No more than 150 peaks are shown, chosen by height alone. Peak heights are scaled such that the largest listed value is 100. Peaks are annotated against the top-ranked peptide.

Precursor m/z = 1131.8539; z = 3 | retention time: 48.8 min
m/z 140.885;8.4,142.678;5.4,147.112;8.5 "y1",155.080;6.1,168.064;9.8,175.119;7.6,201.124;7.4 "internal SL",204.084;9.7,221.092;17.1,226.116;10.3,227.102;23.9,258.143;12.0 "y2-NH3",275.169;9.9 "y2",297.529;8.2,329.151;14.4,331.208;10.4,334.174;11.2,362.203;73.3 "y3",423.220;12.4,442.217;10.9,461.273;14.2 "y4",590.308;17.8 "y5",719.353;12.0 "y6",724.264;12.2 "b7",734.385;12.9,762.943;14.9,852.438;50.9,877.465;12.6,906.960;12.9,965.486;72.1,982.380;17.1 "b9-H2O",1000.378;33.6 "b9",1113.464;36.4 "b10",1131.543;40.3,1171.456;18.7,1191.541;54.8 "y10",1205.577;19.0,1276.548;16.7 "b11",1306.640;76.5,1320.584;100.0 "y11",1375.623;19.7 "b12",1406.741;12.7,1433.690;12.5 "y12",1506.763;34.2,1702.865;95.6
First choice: DGFSSETEFLYVGSLNVDIETNEQEEVSQK
Assignment confidence: 90%
Next best: none
Mods: none
Calculated monoisotopic mass: 3392.5420 Da
Precursor mass error: -0.6 ppm
Explained intensity: 42%
Cleavages seen: 14 of 29
Measured neutral mass: 3392.540 Da
Order not shown by the fragments: D1-T7, E8-F9, G13-D18, T21-Q24

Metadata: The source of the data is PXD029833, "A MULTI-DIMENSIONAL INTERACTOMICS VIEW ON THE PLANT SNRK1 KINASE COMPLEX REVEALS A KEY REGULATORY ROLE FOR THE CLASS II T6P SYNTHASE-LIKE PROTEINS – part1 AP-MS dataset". The origin of the sample is Arabidopsis thaliana. Protein cleavage by trypsin.